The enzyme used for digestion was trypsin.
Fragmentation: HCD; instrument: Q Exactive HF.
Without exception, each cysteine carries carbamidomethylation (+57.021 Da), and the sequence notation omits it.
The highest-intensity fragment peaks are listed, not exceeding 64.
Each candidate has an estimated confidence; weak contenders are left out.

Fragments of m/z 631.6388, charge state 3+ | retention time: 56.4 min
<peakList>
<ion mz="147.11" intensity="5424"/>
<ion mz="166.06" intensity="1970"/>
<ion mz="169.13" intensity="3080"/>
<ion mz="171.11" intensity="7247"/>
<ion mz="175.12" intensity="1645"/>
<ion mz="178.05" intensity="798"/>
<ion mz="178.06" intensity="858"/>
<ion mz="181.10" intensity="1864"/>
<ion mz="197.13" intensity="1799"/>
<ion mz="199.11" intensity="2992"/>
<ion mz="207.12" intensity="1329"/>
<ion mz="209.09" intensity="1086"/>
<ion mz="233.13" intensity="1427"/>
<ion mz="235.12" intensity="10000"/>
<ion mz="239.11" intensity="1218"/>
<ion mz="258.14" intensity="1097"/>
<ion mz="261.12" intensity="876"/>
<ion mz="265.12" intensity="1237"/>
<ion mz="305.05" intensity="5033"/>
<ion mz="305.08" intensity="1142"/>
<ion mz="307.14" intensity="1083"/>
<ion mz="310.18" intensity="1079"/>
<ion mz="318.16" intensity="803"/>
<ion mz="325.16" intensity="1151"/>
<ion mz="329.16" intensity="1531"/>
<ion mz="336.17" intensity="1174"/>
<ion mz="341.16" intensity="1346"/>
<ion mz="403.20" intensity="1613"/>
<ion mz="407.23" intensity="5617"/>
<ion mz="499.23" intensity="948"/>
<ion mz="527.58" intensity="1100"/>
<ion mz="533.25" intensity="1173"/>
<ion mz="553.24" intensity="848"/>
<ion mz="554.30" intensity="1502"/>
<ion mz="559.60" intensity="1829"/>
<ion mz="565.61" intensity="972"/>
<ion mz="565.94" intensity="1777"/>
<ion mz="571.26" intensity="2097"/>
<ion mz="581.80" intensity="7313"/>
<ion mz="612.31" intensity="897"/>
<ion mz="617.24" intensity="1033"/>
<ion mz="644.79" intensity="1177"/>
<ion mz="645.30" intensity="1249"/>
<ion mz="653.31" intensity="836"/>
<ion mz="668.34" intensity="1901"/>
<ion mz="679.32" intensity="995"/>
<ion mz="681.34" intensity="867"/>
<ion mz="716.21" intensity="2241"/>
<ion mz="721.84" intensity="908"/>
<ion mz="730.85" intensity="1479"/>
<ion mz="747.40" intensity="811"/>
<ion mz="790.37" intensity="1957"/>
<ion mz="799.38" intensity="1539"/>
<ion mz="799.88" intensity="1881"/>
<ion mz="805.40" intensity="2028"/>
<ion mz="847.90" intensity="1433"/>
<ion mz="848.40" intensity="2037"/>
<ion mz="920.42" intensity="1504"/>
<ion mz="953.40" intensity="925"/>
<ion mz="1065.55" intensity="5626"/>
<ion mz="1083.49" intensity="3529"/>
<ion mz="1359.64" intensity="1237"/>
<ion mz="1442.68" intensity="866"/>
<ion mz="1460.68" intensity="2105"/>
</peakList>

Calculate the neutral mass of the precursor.
Neutral mass: 1891.895 Da; formula: (m/z − 1.00728) × 3.

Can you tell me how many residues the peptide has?
The peptide is 15 residues long.

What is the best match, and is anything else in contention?
PTPHTYIYDHNFPYK (confidence 0.99)

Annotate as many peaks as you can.
y1 147.11
y2 310.18
y3 407.23
y4 554.30
y5 668.34
y6 805.40
y6++ 403.20
y7 920.42
y8 1083.49
y10 1359.64
y11 1460.68
y11++ 730.85
y12++ 799.38
y13++ 847.90
y13+++ 565.61
b2 199.11
y8-H2O++ 533.25
y11-H2O 1442.68
y11-H2O++ 721.84
y12-H2O++ 790.37
b2-H2O 181.10
b6-H2O 679.32
a2 171.11
int TPH-H2O 318.16
int TPH 336.17
int PHTY 499.23
int PHTYI 612.31
y13+++ 13C 565.94
y12++ 13C 799.88
y13++ 13C 848.40